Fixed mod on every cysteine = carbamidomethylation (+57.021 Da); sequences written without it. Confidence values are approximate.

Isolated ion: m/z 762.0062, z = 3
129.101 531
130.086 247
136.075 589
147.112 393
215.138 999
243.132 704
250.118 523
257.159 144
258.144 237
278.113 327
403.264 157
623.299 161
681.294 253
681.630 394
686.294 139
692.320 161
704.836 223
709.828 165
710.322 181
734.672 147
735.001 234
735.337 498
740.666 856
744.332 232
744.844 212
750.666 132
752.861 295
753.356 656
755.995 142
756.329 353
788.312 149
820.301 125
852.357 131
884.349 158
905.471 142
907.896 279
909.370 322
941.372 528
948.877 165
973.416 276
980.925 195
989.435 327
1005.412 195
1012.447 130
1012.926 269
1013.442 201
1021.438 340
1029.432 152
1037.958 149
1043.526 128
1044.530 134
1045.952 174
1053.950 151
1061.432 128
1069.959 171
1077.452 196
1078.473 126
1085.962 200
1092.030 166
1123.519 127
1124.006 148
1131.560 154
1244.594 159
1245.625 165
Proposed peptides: {"LEYNYNSHNVYIM(+15.99)ADKQK and a calcium ion in place of two protons (+37.947 Da), position not fixed by the fragments": "35%", "other": "65%"}
Observed mass: 2282.997 Da
Explained peaks: 147.112 (y1); 403.264 (y3); 744.332 (y12^2); 681.294 (y16^3); 1085.962 (y17^2); 243.132 (b2); 1021.438 (b8); 941.372 (b15^2); 1005.412 (b16^2); 129.101 (y1-H2O); 130.086 (y1-NH3); 257.159 (y2-H2O); 258.144 (y2-NH3); 735.337 (y12-H2O^2); 1012.447 (y16-H2O^2); 1012.926 (y16-NH3^2); 1077.452 (y17-NH3^2); 215.138 (a2); 740.666 (prec-CH4SO^3); 755.995 (prec-H2O^3); 756.329 (prec-NH3^3); 136.075 (imm Y); 681.630 (y16^3 13C)

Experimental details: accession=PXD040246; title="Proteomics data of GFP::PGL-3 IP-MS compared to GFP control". Taxonomy: Caenorhabditis elegans. The sample: material: embryos; treatment: heat stress (26 °C); extract: GFP-Trap immunoprecipitation. Enzymatic digestion was performed using trypsin. How were the spectra acquired? On Orbitrap Exploris 480, using HCD.